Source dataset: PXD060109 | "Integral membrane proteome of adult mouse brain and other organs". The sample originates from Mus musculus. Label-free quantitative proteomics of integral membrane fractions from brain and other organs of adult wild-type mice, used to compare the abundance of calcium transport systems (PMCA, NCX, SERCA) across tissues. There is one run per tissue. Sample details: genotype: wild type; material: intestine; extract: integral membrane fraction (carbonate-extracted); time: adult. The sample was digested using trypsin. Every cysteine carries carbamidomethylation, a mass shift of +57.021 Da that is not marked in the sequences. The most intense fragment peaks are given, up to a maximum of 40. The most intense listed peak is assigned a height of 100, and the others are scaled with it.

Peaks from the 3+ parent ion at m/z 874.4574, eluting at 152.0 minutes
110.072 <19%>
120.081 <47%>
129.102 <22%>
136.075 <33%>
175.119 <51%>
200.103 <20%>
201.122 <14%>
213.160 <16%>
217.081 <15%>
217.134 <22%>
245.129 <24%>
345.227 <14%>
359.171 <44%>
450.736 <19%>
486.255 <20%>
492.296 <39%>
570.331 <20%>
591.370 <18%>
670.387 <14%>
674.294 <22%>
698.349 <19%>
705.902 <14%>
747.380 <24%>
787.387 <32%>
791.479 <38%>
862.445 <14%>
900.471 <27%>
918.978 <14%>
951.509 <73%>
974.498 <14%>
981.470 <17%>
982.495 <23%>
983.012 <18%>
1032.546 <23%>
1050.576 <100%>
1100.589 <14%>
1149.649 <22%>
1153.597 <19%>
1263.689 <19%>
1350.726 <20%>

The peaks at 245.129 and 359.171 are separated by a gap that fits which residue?
The gap is 114.042, which matches asparagine (N), residue mass 114.043.

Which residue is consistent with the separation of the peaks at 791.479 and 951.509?
The residue matching the gap of 160.030 is cysteine (C) with carbamidomethylation, residue mass 160.031.

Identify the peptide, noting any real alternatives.
PFNPSMLLAQATSNVVCSLVFGIR
Probability correct: 99%
Could also be: none in contention

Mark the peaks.
m/z 175.119: y1
m/z 345.227: y3
m/z 492.296: y4
m/z 591.370: y5
m/z 791.479: y7
m/z 951.509: y8
m/z 1050.576: y9
m/z 1149.649: y10
m/z 1263.689: y11
m/z 1350.726: y12
m/z 245.129: b2
m/z 359.171: b3
m/z 674.294: b6
m/z 787.387: b7
m/z 900.471: b8
m/z 217.134: a2
m/z 200.103: AQ internal
m/z 201.122: SL internal
m/z 213.160: LV internal
m/z 120.081: immonium F

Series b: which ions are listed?
b2, b3, b6, b7 and b8.

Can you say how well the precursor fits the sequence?
Error in ppm: -0.1 (calculated m/z 874.4575).

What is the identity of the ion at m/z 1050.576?
m/z 1050.576 corresponds to y9, i.e. the last 9 residues (VCSLVFGIR), charge 1+.

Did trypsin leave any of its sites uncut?
None present.